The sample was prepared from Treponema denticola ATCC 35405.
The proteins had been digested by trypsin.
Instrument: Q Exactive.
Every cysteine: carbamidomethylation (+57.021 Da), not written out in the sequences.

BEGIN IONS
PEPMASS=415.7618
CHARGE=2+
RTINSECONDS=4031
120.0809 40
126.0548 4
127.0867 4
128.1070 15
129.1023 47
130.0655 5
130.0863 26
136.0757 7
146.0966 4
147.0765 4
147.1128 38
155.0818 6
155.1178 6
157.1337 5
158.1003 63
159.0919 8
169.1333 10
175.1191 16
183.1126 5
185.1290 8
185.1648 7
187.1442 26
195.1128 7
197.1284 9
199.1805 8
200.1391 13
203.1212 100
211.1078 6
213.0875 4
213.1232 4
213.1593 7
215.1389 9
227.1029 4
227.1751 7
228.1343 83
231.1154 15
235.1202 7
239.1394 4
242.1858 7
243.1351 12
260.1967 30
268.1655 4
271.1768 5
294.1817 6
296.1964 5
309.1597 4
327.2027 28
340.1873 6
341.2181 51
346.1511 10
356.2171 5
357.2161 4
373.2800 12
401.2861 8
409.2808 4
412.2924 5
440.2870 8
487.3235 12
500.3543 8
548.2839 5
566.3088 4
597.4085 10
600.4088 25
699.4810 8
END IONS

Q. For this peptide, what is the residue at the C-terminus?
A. Lysine, symbol K.

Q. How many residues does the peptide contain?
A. A total of 7 residues.

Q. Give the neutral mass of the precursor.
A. Subtract 1.00728 from the m/z and multiply the result by 2: 829.509 Da.

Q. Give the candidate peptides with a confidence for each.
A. MVLNLLK
Match probability: 99%
Other candidates: none found

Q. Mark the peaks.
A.
a2	203.1212
int. LNL	341.2181
y1-H2O	129.1023
y1	147.1128
y2	260.1967
int. VLN	327.2027
y1-NH3	130.0863
y5	600.4088
b2	231.1154
y3	373.2800
y4	487.3235
int. VLNL	440.2870
y6	699.4810
y2-H2O	242.1858